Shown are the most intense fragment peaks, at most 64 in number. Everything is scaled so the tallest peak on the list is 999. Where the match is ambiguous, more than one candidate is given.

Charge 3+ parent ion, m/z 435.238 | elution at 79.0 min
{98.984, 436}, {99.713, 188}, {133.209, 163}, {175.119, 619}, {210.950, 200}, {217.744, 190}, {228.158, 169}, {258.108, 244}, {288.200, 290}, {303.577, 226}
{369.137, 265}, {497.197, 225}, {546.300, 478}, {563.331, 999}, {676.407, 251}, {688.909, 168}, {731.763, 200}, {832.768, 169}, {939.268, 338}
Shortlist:
1. EQEAGLLQFLR (0.99)
PTMs: none
Chemical formula: C58H94N16O18
Calculated mass: 1302.6932 Da
Explained intensity: 58%
Order taken from the database: E1-Q2, E3-L6, Q8-F9
Fragment ions: y1 175.12, y2 288.20, y4 563.33, y5 676.41, b2 258.11, y4-NH3 546.30, b3-H2O 369.14, b5-H2O 497.20

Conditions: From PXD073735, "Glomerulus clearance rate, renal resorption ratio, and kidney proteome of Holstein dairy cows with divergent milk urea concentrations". Sample species: Bos taurus. Experimental condition: strain: German Holstein; material: kidney cortex and medulla; medium: total mixed ration, 15% crude protein. Digestion: trypsin. For these measurements the instrument was Q Exactive HF.